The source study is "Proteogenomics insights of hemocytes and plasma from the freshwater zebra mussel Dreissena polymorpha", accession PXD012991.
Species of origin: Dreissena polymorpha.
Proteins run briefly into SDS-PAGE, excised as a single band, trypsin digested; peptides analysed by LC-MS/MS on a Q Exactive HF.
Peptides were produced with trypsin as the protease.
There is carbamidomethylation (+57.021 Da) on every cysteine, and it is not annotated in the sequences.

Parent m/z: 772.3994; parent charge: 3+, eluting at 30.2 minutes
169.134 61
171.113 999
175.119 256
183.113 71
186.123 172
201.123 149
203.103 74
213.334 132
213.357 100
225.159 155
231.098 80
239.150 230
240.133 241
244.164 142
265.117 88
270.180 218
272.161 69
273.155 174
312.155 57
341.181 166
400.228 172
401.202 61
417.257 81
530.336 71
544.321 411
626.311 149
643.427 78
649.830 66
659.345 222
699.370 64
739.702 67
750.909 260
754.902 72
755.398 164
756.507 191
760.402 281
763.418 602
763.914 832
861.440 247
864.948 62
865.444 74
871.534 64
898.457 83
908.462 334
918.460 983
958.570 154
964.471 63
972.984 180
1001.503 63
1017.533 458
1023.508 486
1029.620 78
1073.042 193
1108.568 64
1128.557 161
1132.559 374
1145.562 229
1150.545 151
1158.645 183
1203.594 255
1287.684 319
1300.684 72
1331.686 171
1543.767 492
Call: VAVTESGKPDKADVGTTDQLQR, 99%
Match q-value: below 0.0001 | Residues the ladder does not order: G7-K8, P9-D10, Q19-Q21
Ion assignments: 171.113 b2, 918.460 y8, 1543.767 y14, 1023.508 y19++, 1017.533 y9, 544.321 y4, 1132.559 y10, 908.462 y17++, 760.402 y6, 175.119 y1, 1203.594 y11, 861.440 y7, 659.345 y5, 270.180 b3, 1073.042 y20++, 972.984 y18++, 273.155 int. SGK, 186.123 int. GK, 1331.686 y12, 341.181 int. KPD, 755.398 b8-NH3, 626.311 b7-H2O, 201.123 int. VT, 231.098 int. TE, 865.444 y16++ M+1, 203.103 int. TT, 183.113 int. VT-H2O, 272.161 int. AVT, 649.830 b13++, 699.370 b14++, 1108.568 y21++, 964.471 y18-NH3++, 864.948 y16++, 401.202 int. AVTE